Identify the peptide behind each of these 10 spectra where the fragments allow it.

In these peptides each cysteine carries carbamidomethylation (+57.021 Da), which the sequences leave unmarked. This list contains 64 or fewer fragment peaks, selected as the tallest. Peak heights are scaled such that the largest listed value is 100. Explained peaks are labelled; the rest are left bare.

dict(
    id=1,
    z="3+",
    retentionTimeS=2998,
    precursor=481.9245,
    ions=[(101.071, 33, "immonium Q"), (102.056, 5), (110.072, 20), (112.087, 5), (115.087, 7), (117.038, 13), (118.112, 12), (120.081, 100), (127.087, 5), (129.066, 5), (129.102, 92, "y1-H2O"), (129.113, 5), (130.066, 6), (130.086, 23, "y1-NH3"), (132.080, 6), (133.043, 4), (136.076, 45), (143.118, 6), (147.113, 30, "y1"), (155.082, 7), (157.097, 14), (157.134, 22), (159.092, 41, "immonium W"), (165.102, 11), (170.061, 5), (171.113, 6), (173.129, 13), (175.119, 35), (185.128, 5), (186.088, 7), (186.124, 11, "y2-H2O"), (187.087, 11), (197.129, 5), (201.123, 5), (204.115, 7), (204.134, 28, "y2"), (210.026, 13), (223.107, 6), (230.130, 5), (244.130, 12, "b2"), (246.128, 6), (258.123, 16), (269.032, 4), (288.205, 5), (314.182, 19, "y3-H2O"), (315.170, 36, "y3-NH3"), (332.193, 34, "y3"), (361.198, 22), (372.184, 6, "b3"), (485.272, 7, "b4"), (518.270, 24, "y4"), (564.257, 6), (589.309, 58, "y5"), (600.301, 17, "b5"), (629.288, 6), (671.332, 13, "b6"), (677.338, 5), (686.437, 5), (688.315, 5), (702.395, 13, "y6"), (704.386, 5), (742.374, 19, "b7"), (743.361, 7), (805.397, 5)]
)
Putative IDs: {"DKQLDAAIAWQGK": 0.99}
Molecular formula: C64H102N18O20 | Residues whose order the peaks leave open: D1-K2

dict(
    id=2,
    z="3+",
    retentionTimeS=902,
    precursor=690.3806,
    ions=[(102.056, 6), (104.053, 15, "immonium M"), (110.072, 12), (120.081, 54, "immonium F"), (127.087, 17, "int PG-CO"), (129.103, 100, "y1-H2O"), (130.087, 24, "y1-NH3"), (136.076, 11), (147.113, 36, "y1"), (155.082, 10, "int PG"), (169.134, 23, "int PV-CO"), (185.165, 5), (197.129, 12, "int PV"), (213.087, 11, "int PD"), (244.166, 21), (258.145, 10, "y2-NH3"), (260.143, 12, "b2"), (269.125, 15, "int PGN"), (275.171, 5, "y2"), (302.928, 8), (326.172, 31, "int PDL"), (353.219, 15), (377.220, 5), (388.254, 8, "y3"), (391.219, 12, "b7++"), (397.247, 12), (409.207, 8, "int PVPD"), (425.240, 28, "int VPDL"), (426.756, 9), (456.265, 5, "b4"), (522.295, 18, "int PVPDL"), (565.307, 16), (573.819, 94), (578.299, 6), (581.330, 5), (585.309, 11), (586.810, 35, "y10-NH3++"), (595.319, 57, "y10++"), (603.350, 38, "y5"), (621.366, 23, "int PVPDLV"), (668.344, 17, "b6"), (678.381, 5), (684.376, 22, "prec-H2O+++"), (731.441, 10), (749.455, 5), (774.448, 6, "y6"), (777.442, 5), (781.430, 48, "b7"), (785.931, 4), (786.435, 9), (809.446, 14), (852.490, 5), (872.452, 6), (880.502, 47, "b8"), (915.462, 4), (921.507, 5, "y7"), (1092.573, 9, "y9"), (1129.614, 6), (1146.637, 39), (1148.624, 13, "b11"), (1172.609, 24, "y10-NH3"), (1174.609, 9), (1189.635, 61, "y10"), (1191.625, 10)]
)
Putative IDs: {"MKPVPDLVPGNFK(carb)SQLQK": 0.99}
Molecular formula: C93H153N25O26S | Residues whose order the peaks leave open: M1-K2, P3-V4, P5-D6, G10-N11, S14-Q15

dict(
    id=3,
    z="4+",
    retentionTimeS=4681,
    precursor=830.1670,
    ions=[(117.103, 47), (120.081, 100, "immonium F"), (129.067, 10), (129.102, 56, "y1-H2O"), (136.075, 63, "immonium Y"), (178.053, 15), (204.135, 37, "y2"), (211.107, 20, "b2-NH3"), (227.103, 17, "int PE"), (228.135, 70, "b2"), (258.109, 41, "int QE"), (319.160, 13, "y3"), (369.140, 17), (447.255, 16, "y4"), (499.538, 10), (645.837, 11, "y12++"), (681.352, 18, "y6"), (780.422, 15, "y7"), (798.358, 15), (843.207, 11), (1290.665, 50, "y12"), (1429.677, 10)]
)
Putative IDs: {"VQEQLGNDVVEKYDYVFPENGLVAYKDGK with an M+1 precursor": 0.90}
Molecular formula: C150H226N36O49 | Residues whose order the peaks leave open: V1-Q2, E3-F17, P18-L22, A24-Y25, G28-K29

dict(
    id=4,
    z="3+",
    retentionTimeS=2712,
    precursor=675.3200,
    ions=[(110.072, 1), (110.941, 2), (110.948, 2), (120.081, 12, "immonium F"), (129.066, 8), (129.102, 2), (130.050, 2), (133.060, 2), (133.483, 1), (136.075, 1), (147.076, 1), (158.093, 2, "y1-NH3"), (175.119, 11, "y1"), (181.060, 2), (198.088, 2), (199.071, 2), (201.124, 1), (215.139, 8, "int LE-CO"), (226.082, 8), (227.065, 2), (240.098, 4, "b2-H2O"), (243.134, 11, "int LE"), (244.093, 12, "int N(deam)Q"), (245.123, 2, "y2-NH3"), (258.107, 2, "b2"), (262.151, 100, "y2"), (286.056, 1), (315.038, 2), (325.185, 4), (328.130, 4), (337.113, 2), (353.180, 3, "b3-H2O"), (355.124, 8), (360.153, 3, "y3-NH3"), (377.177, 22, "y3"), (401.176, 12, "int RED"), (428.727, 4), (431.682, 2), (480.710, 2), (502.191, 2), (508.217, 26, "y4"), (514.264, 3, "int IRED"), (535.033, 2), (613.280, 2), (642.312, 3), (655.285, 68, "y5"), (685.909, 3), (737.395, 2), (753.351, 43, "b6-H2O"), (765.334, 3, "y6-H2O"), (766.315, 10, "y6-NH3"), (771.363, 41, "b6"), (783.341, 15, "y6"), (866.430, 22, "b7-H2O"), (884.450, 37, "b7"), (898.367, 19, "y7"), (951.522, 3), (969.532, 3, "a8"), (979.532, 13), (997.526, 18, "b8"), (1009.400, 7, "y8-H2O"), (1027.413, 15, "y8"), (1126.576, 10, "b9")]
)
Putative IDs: {"EQIREDILEN(deam)QFMDSR": 0.99}
Molecular formula: C84H134N24O32S | Residues whose order the peaks leave open: E1-Q2, I3-D6

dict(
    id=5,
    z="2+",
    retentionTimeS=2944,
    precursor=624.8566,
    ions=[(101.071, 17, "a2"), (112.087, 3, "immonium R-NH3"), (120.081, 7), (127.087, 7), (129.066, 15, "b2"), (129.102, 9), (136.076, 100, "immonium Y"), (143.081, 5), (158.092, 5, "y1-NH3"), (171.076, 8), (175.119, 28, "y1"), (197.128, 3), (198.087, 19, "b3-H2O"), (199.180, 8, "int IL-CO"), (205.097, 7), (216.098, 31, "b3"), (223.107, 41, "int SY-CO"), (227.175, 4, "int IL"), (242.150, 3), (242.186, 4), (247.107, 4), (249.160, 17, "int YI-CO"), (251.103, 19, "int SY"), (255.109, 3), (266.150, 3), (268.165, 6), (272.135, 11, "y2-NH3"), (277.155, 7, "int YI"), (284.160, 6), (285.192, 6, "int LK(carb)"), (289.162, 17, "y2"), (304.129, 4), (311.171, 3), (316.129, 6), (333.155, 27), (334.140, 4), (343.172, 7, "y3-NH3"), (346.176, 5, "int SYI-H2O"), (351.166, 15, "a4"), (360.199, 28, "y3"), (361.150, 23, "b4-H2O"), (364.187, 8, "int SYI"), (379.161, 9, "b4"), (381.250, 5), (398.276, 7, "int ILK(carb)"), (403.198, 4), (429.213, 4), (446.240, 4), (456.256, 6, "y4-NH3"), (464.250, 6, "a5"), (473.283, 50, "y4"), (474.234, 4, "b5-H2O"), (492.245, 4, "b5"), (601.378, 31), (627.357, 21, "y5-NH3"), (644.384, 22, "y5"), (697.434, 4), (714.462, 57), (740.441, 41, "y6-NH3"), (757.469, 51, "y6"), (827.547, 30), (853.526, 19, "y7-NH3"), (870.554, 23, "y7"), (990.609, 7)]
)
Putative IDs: {"GASYILK(carb)LANR": 0.99}
Molecular formula: C55H93N17O16 | Residues whose order the peaks leave open: G1-A2

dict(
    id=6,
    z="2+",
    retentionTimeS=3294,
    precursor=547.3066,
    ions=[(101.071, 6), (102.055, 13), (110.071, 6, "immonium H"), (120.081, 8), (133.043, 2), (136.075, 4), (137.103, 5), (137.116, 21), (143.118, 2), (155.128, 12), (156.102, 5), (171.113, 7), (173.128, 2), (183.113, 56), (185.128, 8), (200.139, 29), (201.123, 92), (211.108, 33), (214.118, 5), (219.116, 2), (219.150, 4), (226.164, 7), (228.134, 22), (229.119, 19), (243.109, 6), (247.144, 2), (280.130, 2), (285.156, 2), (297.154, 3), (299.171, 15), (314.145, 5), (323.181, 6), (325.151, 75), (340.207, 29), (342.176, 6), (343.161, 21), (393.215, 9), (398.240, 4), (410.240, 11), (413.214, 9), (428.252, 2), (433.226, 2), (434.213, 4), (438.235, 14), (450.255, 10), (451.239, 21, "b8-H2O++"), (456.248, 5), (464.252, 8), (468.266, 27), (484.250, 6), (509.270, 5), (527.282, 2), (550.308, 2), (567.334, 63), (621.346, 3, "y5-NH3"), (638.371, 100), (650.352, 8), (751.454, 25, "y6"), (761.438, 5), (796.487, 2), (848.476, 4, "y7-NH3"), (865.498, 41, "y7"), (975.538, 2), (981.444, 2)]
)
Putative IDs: {"(carb)-NANLAVHRR": 0.85, "anything else": 0.15}
Molecular formula: C44H76N20O13 | Residues whose order the peaks leave open: N1-A2, L4-R9

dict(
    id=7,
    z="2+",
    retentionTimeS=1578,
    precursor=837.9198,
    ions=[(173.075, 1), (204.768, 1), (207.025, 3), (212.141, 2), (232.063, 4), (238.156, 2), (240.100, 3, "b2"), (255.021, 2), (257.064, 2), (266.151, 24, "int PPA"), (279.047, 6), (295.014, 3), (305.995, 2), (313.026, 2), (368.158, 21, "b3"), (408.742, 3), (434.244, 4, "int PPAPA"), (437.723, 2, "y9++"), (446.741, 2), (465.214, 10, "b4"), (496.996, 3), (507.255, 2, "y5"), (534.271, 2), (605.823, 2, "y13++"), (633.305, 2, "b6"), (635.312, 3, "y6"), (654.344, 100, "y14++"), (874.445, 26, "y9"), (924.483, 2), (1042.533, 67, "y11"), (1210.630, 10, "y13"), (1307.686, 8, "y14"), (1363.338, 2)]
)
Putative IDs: {"(pyro)-QQQPPAPAPAAQGTSSR": 0.90}
Molecular formula: C70H111N23O25 | Residues whose order the peaks leave open: Q1-Q2, P5-A6, P7-A8, P9-A11, G13-R17

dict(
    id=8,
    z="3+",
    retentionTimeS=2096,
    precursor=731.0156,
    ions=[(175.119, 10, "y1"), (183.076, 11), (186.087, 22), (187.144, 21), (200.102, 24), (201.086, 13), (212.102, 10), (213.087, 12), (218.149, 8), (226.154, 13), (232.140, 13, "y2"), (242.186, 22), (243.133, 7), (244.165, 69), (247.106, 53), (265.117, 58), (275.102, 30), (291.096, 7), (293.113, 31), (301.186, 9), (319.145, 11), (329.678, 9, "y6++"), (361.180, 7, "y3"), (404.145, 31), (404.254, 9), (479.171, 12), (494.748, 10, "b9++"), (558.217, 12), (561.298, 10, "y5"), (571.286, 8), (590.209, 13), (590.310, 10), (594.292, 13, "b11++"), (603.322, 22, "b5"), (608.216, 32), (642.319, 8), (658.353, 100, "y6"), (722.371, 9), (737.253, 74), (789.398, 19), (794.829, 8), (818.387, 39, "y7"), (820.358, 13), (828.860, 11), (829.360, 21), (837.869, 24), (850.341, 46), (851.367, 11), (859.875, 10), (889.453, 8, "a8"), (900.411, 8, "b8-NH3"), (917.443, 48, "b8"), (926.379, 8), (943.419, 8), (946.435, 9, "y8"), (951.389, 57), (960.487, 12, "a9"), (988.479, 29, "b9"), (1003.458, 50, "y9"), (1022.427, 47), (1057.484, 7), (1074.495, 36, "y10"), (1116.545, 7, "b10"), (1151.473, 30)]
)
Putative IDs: {"FRGLEEGQAQAGQCPSLEGR with an M+1 precursor": 0.90}
Molecular formula: C90H144N30O32S | Residues whose order the peaks leave open: F1-E5, E6-Q8, S16-L17

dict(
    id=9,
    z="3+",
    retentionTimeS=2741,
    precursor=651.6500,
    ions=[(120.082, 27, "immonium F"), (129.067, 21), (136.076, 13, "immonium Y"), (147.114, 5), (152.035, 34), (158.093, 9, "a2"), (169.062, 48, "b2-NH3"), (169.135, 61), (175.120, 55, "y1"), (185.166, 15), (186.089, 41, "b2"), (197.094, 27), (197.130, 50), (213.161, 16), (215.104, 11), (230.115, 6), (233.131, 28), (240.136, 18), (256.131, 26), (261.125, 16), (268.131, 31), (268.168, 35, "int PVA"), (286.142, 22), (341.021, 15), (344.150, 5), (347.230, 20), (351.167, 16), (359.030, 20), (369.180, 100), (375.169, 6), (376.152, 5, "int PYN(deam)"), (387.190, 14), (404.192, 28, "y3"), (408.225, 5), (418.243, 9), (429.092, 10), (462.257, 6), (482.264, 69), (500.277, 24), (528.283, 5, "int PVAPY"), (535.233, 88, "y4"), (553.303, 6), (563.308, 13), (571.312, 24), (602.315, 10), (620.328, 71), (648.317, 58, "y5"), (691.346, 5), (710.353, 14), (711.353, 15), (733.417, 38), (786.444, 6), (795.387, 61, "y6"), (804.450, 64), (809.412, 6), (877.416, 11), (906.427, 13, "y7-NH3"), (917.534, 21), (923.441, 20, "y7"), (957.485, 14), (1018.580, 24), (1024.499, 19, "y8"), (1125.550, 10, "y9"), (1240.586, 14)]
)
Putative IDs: {"GQPVAPYN(deam)TTQFLMNDR": 0.75, "GQPVAPYNTTQFLMNDR with an M+1 precursor": 0.20}
The extra dalton could be deamidation or an isotope peak.

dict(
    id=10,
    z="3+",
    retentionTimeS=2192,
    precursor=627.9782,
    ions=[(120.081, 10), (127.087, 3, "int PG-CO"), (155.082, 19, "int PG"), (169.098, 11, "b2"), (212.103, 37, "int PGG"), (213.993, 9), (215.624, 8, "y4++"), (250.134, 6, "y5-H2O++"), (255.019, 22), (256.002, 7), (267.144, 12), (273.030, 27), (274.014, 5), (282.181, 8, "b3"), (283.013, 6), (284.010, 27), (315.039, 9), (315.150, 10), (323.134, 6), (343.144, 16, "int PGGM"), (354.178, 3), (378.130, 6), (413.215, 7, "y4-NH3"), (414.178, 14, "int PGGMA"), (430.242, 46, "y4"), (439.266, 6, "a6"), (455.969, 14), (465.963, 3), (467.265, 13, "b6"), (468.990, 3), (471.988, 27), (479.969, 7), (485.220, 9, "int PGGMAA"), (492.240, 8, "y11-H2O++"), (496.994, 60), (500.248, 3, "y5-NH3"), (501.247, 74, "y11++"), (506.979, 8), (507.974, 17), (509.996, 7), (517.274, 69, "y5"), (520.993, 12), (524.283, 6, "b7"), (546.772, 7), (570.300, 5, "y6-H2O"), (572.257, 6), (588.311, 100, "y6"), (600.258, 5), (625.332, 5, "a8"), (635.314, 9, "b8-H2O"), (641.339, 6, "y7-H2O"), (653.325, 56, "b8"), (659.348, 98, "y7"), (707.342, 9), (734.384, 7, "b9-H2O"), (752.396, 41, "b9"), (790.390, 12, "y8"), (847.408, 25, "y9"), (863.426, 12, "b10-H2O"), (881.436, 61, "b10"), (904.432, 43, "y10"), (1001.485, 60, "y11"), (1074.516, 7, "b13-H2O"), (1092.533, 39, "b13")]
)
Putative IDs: {"PALGGAGEVEPGGMAASPTGR": 0.99}
Molecular formula: C78H128N24O28S | Residues whose order the peaks leave open: P1-A2, G4-A6, P18-R21

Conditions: This one is from Homo sapiens. Cleaved with trypsin. The spectra were recorded with HCD fragmentation.